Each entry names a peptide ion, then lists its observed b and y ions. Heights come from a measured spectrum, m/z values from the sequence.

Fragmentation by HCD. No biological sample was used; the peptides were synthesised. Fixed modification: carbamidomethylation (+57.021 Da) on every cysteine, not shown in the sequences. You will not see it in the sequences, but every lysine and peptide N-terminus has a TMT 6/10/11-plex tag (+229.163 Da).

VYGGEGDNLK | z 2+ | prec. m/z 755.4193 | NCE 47
'329.239','999'(b1) '376.276','569'(y1) '489.360','170'(y2) '492.302','240'(b2) '549.323','150'(b3) '603.403','230'(y3)
'606.345','120'(b4) '735.387','100'(b5) '775.451','60'(y5) '792.409','60'(b6) '907.436','190'(b7) '1018.537','60'(y8)
'1021.479','70'(b8)

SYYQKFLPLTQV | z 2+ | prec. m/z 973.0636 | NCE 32
'246.145','40'(y2) '317.202','40'(b1) '347.193','80'(y3) '480.266','50'(b2) '557.329','250'(y5) '638.361','380'(b6++)
'643.329','40'(b3) '670.413','30'(y6) '694.903','999'(b7++) '743.429','90'(b8++) '771.387','30'(b4) '799.971','360'(b9++)
'850.495','260'(b10++) '914.524','170'(b11++) '1128.645','50'(b5) '1174.740','20'(y8) '1275.714','110'(b6) '1388.798','160'(b7)
'1598.935','10'(b9)

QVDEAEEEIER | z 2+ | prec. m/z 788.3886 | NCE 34
'175.119','999'(y1) '304.162','100'(y2) '358.229','839'(b1) '417.246','380'(y3) '457.297','270'(b2) '546.288','260'(y4)
'572.324','749'(b3) '675.331','230'(y5) '701.367','230'(b4) '772.404','220'(b5) '804.373','50'(y6) '875.411','160'(y7)
'901.446','250'(b6) '1004.453','340'(y8) '1030.489','180'(b7) '1119.480','140'(y9) '1159.532','240'(b8) '1218.548','180'(y10)
'1272.616','50'(b9) '1401.658','70'(b10)